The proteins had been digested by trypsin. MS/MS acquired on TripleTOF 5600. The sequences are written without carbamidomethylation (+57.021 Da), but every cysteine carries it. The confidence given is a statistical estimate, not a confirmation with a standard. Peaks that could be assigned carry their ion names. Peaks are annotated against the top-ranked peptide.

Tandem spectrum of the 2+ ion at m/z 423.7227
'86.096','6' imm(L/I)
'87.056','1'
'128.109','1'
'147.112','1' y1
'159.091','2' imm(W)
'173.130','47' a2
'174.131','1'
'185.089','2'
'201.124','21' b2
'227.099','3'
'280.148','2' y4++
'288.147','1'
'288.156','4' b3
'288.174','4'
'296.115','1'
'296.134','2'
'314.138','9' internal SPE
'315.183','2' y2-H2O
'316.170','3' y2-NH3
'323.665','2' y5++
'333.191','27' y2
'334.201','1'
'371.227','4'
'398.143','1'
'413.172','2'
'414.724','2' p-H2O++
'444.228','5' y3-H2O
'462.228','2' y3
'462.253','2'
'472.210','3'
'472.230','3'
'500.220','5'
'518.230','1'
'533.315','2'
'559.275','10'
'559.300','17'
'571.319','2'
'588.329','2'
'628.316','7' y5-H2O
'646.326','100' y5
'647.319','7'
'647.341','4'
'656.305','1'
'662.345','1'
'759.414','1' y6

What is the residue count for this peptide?
7 amino acid residues.

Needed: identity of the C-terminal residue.
Lysine (K)

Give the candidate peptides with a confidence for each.
SISPEWK (0.99)

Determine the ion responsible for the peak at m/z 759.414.
m/z: 759.414 | Ion: y6 | Description: the last 6 residues (ISPEWK), charge 1+

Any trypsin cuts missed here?
None were missed.